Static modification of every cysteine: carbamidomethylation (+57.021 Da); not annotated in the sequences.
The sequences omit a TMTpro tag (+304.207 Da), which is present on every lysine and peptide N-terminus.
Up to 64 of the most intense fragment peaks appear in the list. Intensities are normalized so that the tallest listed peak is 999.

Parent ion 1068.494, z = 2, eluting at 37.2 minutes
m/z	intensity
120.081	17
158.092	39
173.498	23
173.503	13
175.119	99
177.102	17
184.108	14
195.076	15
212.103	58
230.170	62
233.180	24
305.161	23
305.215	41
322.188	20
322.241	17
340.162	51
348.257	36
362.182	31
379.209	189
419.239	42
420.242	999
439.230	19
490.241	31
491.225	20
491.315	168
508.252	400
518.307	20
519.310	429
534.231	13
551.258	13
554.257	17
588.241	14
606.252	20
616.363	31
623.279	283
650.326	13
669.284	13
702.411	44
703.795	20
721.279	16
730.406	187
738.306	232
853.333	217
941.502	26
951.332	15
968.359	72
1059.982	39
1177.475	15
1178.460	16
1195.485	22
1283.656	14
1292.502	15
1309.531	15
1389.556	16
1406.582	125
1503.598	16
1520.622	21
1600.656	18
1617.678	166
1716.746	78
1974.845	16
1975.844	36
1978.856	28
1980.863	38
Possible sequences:
1. DVPNPNQVDDDDEGFR 99%
Modified residues: only the fixed ones | Formula: C83[13C]7H135N23[15N]2O35 | Monoisotopic mass: 2134.9728 Da | Intensity explained: 91% | Source protein: Nuclear cap-binding protein subunit 1 (Ncbp1, Q56A27) | Residues: 523-538 | Organism: Rattus norvegicus | Precursor neutral mass: 2134.973 Da | Order taken from the database: Q7-V8
Explained peaks: 420.24 is b1 | 519.31 is b2 | 508.25 is y4 | 623.28 is y5 | 738.31 is y6 | 853.33 is y7 | 379.21 is y3 | 730.41 is b4 | 491.32 is a2 | 1617.68 is y14 | 1406.58 is y12 | 175.12 is y1 | 1716.75 is y15 | 968.36 is y8 | 212.10 is int PN | 340.16 is int PNQ | 702.41 is a4 | 305.22 is whole tag | 158.09 is y1-NH3 | 1059.98 is precursor-NH3++ | 490.24 is y4-H2O | 616.36 is b3 | 362.18 is y3-NH3 | 941.50 is b6 | 305.16 is y2-NH3 | 1195.49 is y10 | 1520.62 is y13 | 322.19 is y2 | 491.23 is y4-NH3 | 703.80 is y12++ | 606.25 is y5-NH3 | 439.23 is int PNQV | 1600.66 is y14-NH3 | 554.26 is int PNQVD | 120.08 is imm F | 1178.46 is y10-NH3 | 721.28 is y6-NH3 | 1503.60 is y13-NH3 | 1389.56 is y12-NH3 | 1309.53 is y11 | 951.33 is y8-NH3 | 1177.48 is y10-H2O | 1292.50 is y11-NH3 | 1283.66 is b9 | 184.11 is int PN-CO | 551.26 is int PNPNQ | 650.33 is int PNPNQV | 669.28 is int PNQVDD

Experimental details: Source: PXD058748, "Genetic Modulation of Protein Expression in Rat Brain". Organism(s): Rattus norvegicus. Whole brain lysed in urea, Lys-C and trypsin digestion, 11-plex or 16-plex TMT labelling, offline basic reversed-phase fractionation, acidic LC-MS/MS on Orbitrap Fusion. Sample conditions: material: whole brain. Protein cleavage by trypsin. Spectra were acquired by HCD fragmentation; the instrument was Orbitrap Fusion.